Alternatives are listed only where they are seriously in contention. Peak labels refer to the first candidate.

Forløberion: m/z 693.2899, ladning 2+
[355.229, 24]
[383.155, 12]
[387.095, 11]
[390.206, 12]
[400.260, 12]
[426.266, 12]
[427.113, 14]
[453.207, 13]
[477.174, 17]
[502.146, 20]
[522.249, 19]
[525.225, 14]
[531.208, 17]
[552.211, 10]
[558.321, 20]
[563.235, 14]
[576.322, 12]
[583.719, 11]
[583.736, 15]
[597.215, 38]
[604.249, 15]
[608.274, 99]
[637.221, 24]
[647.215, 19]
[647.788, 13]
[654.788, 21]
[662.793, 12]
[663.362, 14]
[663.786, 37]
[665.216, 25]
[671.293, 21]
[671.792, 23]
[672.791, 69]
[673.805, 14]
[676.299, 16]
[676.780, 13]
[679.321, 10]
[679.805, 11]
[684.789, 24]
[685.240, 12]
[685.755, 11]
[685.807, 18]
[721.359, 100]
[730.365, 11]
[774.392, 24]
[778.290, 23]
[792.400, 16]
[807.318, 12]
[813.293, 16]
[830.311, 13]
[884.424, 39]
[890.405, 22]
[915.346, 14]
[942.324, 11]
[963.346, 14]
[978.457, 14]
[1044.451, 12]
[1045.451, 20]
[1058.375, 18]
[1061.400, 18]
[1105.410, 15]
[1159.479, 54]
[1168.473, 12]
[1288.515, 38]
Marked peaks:
* 390.206 = y3
* 608.274 = y5
* 721.359 = y6
* 884.424 = y7
* 1044.451 = y8
* 1159.479 = y9
* 1288.515 = y10
* 665.216 = b5
* 637.221 = a5
Best match: PEDC(cam)YISMNTR
Assignment confidence: almost certain
Backbone bonds with an ion: 7 of 10 | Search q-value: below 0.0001 | Termini: one end was not made by the enzyme | Residues the ladder does not order: S7-M8, N9-R11

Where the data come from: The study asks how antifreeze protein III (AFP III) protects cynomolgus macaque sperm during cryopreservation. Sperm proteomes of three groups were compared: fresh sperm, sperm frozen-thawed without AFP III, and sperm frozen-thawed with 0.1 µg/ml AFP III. The sample: organism: Macaca fascicularis; material: sperm. Protease used: trypsin. Instrument used: timsTOF Pro.